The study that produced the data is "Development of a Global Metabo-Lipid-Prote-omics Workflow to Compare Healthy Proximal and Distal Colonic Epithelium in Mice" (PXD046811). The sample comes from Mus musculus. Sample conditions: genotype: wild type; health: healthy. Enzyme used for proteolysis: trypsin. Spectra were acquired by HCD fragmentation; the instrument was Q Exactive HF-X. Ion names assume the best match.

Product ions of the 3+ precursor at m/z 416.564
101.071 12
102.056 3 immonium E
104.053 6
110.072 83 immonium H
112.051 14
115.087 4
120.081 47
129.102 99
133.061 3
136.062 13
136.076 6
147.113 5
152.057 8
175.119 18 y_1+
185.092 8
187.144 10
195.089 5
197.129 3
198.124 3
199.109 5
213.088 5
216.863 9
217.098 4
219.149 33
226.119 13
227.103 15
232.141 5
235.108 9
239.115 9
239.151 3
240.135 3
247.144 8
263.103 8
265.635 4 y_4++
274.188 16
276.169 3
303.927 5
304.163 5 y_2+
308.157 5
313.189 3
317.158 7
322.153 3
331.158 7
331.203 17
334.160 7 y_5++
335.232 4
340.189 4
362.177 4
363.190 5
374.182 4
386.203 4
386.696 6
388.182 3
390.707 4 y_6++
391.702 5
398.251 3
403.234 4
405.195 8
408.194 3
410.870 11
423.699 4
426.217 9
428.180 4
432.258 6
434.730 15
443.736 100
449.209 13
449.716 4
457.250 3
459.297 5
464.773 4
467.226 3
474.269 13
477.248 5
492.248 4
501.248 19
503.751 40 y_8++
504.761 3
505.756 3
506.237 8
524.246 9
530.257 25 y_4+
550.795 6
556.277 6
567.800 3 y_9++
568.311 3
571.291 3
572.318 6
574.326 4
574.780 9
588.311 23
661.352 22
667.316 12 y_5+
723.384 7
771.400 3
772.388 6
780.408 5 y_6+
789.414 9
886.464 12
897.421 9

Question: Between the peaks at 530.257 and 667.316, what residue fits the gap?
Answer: Spacing 137.059 -> histidine (H), residue mass 137.059.

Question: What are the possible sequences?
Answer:
1. IKPEIHPEER (99%)
Probably mixed in: VFDPQSDKPSK, charge 3, m/z 416.55; its peaks: y_1+ (147.11); b_2+ (247.14); y_4+ (459.30); y_6+ (661.35); y_7+ (789.41); y_8+ (886.46)